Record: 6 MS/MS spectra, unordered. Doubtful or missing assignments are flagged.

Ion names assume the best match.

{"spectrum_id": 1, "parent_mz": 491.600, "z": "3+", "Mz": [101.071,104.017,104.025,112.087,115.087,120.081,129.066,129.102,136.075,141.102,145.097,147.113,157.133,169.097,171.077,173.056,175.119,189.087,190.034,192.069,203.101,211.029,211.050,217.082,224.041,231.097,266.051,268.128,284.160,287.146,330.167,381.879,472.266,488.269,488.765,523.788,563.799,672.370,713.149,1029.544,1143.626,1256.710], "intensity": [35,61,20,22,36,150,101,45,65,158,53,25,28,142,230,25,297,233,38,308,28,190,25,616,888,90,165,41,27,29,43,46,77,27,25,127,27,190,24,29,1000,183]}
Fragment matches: none made
Sequence: unidentified

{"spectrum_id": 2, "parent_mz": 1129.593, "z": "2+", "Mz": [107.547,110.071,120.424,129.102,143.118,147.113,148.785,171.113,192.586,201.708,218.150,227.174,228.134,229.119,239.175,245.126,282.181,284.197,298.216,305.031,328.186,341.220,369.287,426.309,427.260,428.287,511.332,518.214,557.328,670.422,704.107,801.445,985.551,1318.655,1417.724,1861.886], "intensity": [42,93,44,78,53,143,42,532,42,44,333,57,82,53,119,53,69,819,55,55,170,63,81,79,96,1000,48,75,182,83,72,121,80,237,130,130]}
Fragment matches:
y1-H2O	129.10
a2	143.12
y1	147.11
b2	171.11
y2	218.15
internal-IL	227.17
internal-LGG	228.13
internal-PIA	282.18
b3	284.20
internal-ILGG	341.22
y4	428.29
b6	511.33
y5	557.33
y6	670.42
y7	801.45
y11	1318.66
y12	1417.72
y18	1861.89
Sequence: VAILGGGDSAVDW(diox)ALMLEPIAK, likely

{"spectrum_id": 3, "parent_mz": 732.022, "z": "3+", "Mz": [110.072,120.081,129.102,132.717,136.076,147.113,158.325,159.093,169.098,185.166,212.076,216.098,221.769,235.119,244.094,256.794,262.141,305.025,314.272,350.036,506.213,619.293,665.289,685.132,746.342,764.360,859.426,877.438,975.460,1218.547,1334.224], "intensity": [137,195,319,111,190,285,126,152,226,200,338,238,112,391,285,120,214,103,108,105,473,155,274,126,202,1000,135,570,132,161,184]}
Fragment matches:
Imm-H	110.07
y1-H2O	129.10
y1	147.11
internal-NE-CO	216.10
b2	235.12
internal-NE	244.09
y2	262.14
y4	506.21
y5	619.29
b6	665.29
b7-H2O	746.34
b7	764.36
b8-H2O	859.43
b8	877.44
y8	975.46
y10	1218.55
Sequence: HPETGE(me)VLVNENELIDEDK, possible; else HPE(me)TGEVLVNENELIDEDK, possible
Protein match: DNA-directed RNA polymerase subunit beta' (rpoC, P37871)

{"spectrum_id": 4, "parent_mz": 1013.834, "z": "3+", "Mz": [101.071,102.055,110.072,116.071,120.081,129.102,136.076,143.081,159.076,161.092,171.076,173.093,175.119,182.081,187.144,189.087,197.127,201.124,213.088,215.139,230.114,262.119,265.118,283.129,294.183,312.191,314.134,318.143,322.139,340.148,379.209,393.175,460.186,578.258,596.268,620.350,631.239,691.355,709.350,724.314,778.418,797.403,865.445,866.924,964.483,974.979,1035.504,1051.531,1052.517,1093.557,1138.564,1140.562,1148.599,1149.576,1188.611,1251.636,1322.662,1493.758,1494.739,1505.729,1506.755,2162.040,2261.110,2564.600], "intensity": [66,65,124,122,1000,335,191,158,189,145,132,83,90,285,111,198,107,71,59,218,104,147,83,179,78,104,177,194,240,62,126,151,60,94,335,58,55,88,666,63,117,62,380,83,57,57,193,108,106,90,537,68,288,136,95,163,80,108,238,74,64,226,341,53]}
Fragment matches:
Imm-H	110.07
Imm-F	120.08
a2	161.09
b2-H2O	171.08
y1	175.12
b2	189.09
b3-H2O	318.14
y3	379.21
y6	620.35
y8	778.42
y9	865.45
y17^2+	866.92
y10	1051.53
y11	1138.56
y12	1251.64
y15	1494.74
Sequence: STFNNTIVTITDTHGN(deam)AISWSSAGALGFR, possible; else STFNNTIVTITDTHGNAISWSSAGALGFR with an M+1 precursor, unlikely; else STFNN(deam)TIVTITDTHGNAISWSSAGALGFR, unlikely; else STFN(deam)NTIVTITDTHGNAISWSSAGALGFR, unlikely
Protein match: Small ribosomal subunit protein uS11 (rpsK, P04969)

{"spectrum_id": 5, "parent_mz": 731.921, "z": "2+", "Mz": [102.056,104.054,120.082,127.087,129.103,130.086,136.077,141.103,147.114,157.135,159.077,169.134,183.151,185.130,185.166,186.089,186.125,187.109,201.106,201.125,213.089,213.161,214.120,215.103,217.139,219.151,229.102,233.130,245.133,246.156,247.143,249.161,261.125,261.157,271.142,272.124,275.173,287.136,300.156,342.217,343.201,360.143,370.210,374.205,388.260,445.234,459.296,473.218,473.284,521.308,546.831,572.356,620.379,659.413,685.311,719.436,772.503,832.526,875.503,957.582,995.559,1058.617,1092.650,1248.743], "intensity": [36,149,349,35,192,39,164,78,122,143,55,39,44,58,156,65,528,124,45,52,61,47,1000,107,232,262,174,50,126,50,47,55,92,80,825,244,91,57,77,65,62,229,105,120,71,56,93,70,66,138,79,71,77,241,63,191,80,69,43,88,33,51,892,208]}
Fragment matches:
Imm-F	120.08
y1-H2O	129.10
y1-NH3	130.09
Imm-Y	136.08
y1	147.11
internal-IV-CO	185.17
a2	186.13
internal-IV	213.16
b2	214.12
internal-VF-CO	219.15
internal-PY-CO	233.13
internal-VF	247.14
internal-PY	261.13
y2	261.16
b3	271.14
a4	342.22
b4	370.21
internal-IVVF	459.30
y4	521.31
y9^2+	546.83
y5	620.38
y7	832.53
y9	1092.65
y11	1248.74
Sequence: NVGVPYIVVFLNK with an M+1 precursor, likely; else N(deam)VGVPYIVVFLNK, unlikely
Protein match: Elongation factor Tu (tuf, P33166)

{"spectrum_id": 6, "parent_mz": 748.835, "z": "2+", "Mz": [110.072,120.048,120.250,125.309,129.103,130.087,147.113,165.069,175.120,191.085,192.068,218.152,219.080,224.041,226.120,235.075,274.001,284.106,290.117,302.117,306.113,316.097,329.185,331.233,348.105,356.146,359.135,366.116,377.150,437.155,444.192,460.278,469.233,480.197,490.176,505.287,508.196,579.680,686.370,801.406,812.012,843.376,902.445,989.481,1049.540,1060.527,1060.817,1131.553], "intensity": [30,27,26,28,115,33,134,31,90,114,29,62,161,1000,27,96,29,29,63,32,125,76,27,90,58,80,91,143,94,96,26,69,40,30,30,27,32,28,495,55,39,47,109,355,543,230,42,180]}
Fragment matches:
y1-H2O	129.10
y1-NH3	130.09
y1	147.11
a2	191.09
y2	218.15
b2	219.08
internal-SM(ox)	235.08
internal-M(ox)AA	290.12
b3-CH4SO	302.12
internal-SM(ox)A	306.11
y3	331.23
b3-H2O	348.11
internal-PEE	356.15
b3	366.12
internal-SM(ox)AA	377.15
b4	437.16
b5-CH4SO	444.19
y4	460.28
internal-PEEL	469.23
a5	480.20
b5-H2O	490.18
b5	508.20
y6	686.37
y7	801.41
y8	902.45
y9	989.48
y10	1060.53
y11	1131.55
Sequence: MSM(ox)AASTDPEELAK, possible; else M(ox)SMAASTDPEELAK, possible
Protein match: Aryl-phospho-beta-D-glucosidase BglH (bglH, P40740)

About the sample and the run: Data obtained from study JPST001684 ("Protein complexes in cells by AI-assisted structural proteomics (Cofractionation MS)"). Taxonomy: Bacillus subtilis subsp. subtilis str. 168. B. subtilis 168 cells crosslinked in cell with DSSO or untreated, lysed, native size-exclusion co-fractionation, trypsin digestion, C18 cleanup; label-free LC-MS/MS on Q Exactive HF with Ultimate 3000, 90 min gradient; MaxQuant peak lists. Proteins were proteolysed with trypsin.